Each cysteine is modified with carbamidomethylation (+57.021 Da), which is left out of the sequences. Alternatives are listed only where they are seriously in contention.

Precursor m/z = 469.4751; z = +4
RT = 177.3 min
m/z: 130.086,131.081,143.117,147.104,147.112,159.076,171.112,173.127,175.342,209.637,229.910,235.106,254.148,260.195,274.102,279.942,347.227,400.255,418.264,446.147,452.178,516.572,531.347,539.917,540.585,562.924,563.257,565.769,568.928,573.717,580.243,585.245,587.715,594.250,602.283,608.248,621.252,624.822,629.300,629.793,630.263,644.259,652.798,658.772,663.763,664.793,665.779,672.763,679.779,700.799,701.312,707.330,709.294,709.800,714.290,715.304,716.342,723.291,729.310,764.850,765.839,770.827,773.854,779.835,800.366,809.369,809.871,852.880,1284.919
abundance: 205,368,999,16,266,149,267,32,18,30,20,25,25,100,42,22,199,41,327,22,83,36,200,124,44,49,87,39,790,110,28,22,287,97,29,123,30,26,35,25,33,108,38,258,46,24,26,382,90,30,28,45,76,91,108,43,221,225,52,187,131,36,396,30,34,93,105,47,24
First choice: AVSADSSGAFIGGGELASLK, carrying a calcium ion in place of two protons (+37.947 Da) at an undetermined site
Match confidence: 0.90
Peak annotations: 130.086 is y1-NH3; 131.081 is internal-SA-CO; 143.117 is a2; 147.112 is y1; 159.076 is internal-SA; 171.112 is b2; 209.637 is y4 2+; 260.195 is y2; 274.102 is internal-SAD; 347.227 is y3; 400.255 is y4-H2O; 418.264 is y4; 531.347 is y5; 629.300 is y13 2+; 707.330 is y15-H2O 2+; 716.342 is y15 2+; 764.850 is y16-H2O 2+; 773.854 is y16 2+; 800.366 is y17-H2O 2+; 809.369 is y17 2+; 809.871 is y17 2+ iso1; 852.880 is y18 2+

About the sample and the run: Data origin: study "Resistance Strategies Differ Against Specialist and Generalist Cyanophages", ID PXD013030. The sample: organism: Synechococcus; treatment: cyanophage infection. Digested with trypsin. Instrument: Q Exactive; fragmentation: HCD.